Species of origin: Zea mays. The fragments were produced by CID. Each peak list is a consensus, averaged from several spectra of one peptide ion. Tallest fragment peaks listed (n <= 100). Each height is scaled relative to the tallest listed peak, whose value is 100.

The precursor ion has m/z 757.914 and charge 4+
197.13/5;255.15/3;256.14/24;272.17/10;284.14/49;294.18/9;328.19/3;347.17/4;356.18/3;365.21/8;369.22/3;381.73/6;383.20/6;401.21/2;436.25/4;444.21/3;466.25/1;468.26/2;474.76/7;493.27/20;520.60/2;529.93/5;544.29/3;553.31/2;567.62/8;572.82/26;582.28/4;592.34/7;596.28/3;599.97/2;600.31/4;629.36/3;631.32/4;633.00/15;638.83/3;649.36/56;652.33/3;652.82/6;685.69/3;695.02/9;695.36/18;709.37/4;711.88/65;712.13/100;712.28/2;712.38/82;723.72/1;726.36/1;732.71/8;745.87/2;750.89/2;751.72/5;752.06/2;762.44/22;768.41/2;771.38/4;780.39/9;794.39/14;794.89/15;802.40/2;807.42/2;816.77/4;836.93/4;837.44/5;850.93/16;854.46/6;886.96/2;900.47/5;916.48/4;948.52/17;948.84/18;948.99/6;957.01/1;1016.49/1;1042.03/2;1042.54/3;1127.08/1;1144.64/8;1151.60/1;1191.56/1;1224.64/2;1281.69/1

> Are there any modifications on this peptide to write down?
None to report.

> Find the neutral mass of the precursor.
Evaluating 4 × (m/z − 1.00728) gives 3027.627 Da.

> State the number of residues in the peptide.
Length: 26 residues.

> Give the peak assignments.
y2 294.18, y3 365.21, y4 436.25, y5 493.27, y6 592.34, y7 649.36, y8 762.44, y8^2+ 381.73, y9 948.52, y9^2+ 474.76, y11 1144.64, y11^2+ 572.82, y12^2+ 629.36, y21^2+ 1224.64, y21^3+ 816.77, y22^3+ 854.46, y23^3+ 916.48, y24^3+ 948.84, y24^4+ 711.88, b4 468.26, y9-NH3^2+ 466.25, GAAF internal 347.17, PVW internal 383.20, PWIF internal 544.29, PVWLG internal 553.31, PWIFS internal 631.32, y24^4+ M+1 712.13, y24^4+ M+2 712.38

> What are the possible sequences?
AIPWIFSWTQTRFHLPVWLGVGAAFK - 99%